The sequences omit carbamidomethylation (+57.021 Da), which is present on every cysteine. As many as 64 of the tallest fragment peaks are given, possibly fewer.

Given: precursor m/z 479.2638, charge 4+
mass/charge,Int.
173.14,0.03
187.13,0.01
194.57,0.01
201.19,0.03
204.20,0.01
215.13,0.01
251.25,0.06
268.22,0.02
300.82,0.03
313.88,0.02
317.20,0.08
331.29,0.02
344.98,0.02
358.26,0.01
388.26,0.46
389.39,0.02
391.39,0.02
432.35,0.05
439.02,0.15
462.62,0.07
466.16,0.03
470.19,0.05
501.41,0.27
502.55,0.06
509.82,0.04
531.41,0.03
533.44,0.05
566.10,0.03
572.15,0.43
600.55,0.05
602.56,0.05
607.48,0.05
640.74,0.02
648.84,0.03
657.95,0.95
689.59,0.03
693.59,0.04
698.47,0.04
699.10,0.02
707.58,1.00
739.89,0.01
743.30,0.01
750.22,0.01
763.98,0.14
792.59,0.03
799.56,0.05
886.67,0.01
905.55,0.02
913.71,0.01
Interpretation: TVLDHLKDGGYDVIAIGK [0.99]
Modified residues: none
Chemical formula: C86H140N22O27
Theoretical neutral mass: 1913.0258 Da
Cleavages seen: 5 of 17
Protein match: Phosphopentomutase (deoB, A6QDC3)
Residues: 223-240
Species: Staphylococcus aureus
Precursor neutral mass: 1913.026 Da
Order not fixed by the main ion series: T1-V2, L3-D12, I16-K18
Labelled peaks:
| m/z | ion |
|---|---|
| 173.14 | a2 |
| 201.19 | b2 |
| 251.25 | y5 2+ |
| 300.82 | y6 2+ |
| 317.20 | y3 |
| 388.26 | y4 |
| 389.39 | y4 isotope |
| 439.02 | b12 3+ |
| 501.41 | y5 |
| 502.55 | y5 isotope |
| 572.15 | y16 3+ |
| 657.95 | b12 2+ |
| 707.58 | b13 2+ |
| 763.98 | b14 2+ |
| 799.56 | b15 2+ |
| 905.55 | b8-NH3 |

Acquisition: The material is from Staphylococcus aureus subsp. aureus str. Newman. Protease for the digest: trypsin. Expect fragment mass errors of up to 0.5 m/z.